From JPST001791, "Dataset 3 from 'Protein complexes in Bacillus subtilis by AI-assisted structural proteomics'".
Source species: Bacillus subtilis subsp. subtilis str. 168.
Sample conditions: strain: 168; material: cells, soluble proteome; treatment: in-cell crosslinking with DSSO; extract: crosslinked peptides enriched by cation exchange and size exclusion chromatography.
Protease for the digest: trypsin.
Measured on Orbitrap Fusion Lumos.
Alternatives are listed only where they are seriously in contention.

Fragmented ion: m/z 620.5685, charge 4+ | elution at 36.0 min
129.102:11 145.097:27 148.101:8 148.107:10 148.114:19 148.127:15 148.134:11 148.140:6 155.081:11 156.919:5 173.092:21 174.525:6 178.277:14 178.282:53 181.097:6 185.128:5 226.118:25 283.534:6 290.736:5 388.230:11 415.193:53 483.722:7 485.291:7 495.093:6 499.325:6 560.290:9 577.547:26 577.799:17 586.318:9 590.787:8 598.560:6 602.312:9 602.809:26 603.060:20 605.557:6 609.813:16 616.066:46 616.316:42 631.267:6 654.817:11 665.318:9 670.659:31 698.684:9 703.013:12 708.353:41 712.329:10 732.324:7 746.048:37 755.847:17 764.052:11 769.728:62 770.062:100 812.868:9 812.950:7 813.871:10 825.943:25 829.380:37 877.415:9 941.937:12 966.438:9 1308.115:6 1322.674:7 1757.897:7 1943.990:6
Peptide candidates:
1. ATALLKEKNSDQTIHPNDDVNR 99%
Modifications: none
Theoretical neutral mass: 2478.2463 Da
Precursor mass error: -0.6 ppm
Share of listed intensity explained: 69%
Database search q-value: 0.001
From protein: Fumarate hydratase class II (fumC, P07343)
Species: Bacillus subtilis
Order taken from the database: K6-K8, T13-I14, N17-D19, V20-R22
Explained peaks: 388.230 is y3; 732.324 is y6; 829.380 is y7; 415.193 is y7^2; 966.438 is y8; 483.722 is y8^2; 590.787 is y10^2; 654.817 is y11^2; 712.329 is y12^2; 755.847 is y13^2; 812.868 is y14^2; 670.659 is y17^3; 708.353 is y18^3; 746.048 is y19^3; 769.728 is y20^3; 577.547 is y20^4; 602.809 is y21^4; 173.092 is b2; 485.291 is b9^2; 586.318 is b11^2; 825.943 is b15^2; 155.081 is b2-18; 226.118 is b3-18; 145.097 is a2; 616.066 is precursor-18^4; 616.316 is precursor-17^4; 185.128 is int. AL; 499.325 is int. LKEK; 577.799 is y20^4 M+1; 603.060 is y21^4 M+1; 770.062 is y20^3 M+1